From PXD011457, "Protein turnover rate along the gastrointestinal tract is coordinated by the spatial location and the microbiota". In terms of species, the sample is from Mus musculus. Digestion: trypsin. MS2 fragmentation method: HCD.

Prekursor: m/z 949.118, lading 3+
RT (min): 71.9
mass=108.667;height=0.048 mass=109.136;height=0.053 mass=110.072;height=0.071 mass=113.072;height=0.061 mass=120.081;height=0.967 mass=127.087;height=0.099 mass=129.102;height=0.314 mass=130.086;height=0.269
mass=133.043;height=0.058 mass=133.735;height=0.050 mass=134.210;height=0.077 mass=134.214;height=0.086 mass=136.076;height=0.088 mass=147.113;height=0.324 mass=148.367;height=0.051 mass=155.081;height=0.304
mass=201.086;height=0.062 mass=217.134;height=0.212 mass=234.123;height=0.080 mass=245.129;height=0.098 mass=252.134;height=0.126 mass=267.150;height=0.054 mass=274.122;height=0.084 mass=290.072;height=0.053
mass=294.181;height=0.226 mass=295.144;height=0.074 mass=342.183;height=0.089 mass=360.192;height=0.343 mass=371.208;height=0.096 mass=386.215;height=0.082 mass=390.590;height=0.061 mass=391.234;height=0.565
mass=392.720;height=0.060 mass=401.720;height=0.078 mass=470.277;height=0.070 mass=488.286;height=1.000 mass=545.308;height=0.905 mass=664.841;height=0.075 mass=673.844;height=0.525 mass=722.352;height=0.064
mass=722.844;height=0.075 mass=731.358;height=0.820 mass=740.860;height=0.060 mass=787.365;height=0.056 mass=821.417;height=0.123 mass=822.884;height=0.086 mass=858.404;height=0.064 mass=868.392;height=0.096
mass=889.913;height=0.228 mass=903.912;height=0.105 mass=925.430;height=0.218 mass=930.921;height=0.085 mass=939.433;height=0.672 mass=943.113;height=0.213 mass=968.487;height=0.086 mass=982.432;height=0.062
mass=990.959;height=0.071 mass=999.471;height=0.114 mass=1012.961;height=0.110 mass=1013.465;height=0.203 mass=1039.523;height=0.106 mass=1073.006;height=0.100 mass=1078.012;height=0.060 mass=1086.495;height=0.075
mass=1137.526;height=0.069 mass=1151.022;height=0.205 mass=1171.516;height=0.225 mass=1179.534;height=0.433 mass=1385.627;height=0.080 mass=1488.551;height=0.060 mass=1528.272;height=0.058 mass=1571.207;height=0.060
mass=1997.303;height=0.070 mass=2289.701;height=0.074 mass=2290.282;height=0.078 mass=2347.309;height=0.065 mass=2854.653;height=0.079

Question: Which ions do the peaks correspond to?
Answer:
m/z 147.113: y1
m/z 294.181: y2
m/z 391.234: y3
m/z 488.286: y4
m/z 545.308: y5
m/z 821.417: y7
m/z 968.487: y8
m/z 1039.523: y9
m/z 386.215: b3
m/z 401.720: b6++
m/z 673.844: b12++
m/z 731.358: b13++
m/z 868.392: b15++
m/z 903.912: b16++
m/z 939.433: b17++
m/z 1012.961: b18++
m/z 1086.495: b19++
m/z 1151.022: b20++
m/z 1179.534: b21++
m/z 129.102: y1-H2O
m/z 130.086: y1-NH3
m/z 470.277: y4-H2O
m/z 664.841: b12-H2O++
m/z 722.352: b13-H2O++
m/z 722.844: b13-NH3++
m/z 930.921: b17-NH3++
m/z 943.113: precursor-H2O+++
m/z 127.087: internal-GP-CO
m/z 155.081: internal-GP
m/z 217.134: internal-PF-CO
m/z 245.129: internal-PF
m/z 252.134: internal-GPP
m/z 267.150: internal-FF-CO
m/z 295.144: internal-FF
m/z 342.183: internal-PPF
m/z 120.081: imm F
m/z 133.043: imm C(cam)
m/z 136.076: imm Y
m/z 1013.465: b18++ 13C

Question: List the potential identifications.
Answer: QTRPYRLATGSDDNC[+57.0215]AAFFEGPPFK (very strong)

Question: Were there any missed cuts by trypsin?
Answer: 1 missed: after R6.

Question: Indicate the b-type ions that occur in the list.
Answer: b3, b6, b12, b13, b15, b16, b17, b18, b19, b20 and b21.

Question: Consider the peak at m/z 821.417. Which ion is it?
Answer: The ion y7 accounts for m/z 821.417: the last 7 residues (FEGPPFK), charge 1+.

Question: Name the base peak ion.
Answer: Assignment for m/z 488.286: y4, i.e. the last 4 residues (PPFK), charge 1+.